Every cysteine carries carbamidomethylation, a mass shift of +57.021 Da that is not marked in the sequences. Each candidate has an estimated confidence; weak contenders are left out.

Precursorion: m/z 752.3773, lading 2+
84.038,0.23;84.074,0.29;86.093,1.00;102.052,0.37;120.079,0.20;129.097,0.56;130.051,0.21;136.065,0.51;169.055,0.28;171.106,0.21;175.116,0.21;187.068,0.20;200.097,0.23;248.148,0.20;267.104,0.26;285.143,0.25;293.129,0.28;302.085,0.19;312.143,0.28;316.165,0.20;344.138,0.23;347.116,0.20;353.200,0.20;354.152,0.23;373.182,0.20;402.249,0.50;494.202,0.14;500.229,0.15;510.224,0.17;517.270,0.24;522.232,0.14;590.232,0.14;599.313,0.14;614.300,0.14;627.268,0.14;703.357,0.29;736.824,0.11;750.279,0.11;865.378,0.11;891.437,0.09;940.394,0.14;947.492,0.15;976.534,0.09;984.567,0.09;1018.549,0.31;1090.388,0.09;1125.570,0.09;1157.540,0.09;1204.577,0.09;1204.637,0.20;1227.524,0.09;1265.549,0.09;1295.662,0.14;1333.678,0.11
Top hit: GIEGEAMLWDLNR
Estimated probability: 0.99
Mods: none | Theoretical neutral mass: 1502.7188 Da | Precursor error: +14.1 ppm | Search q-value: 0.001 | Protein: Cysteine desulfurase IscS (iscS, O25008) | Order taken from the database: G1-I2, G4-E5, M7-L8, L11-N12
Marked peaks: 175.116 y1 | 402.249 y3 | 517.270 y4 | 703.357 y5 | 947.492 y7 | 1018.549 y8 | 1204.577 y10 | 1333.678 y11 | 500.229 y4-NH3

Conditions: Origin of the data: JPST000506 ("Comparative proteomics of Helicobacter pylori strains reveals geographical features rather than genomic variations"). Recorded for this sample: organism: Helicobacter pylori. Protein digestion was performed with trypsin.